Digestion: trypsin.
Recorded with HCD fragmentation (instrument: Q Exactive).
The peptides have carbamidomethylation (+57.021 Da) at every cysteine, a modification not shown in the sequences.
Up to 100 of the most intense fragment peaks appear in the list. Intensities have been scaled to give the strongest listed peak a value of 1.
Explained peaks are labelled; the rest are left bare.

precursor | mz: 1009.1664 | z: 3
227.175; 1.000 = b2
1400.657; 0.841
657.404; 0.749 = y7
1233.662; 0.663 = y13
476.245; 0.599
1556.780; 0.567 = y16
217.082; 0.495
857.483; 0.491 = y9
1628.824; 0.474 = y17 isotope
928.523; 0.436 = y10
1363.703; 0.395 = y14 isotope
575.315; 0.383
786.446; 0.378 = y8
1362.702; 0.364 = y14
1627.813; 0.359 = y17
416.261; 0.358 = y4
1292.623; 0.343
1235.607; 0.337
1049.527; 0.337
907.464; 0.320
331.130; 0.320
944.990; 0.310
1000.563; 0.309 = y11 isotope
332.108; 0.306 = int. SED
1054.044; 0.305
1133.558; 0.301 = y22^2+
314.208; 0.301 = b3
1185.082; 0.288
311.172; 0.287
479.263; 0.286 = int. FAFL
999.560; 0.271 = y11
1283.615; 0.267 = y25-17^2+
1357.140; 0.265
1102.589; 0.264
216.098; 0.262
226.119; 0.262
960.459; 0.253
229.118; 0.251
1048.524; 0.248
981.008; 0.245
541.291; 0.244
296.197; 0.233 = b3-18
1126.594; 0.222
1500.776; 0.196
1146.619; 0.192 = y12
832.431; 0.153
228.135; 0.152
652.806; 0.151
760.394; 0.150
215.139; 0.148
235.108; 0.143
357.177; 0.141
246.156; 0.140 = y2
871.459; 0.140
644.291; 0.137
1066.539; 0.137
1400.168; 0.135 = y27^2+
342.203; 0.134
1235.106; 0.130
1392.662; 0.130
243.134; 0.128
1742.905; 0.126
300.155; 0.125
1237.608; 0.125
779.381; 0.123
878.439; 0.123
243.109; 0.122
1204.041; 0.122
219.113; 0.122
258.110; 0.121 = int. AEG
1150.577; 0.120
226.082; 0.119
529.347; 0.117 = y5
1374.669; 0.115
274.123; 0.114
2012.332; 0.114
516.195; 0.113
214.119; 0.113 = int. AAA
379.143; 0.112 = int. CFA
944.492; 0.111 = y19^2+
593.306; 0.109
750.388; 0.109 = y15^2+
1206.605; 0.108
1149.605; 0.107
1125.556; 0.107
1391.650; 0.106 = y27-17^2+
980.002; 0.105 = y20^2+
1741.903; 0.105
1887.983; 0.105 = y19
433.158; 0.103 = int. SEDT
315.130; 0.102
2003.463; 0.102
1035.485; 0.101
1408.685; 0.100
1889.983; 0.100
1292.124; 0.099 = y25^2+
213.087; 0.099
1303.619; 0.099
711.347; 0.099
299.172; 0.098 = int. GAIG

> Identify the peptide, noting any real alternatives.
  LLSEDTTCFAFLAGHESFAAAEGAIGIAR, 99%

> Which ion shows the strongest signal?
Peak m/z 227.175 -> b2: the first 2 residues (LL), charge 1+.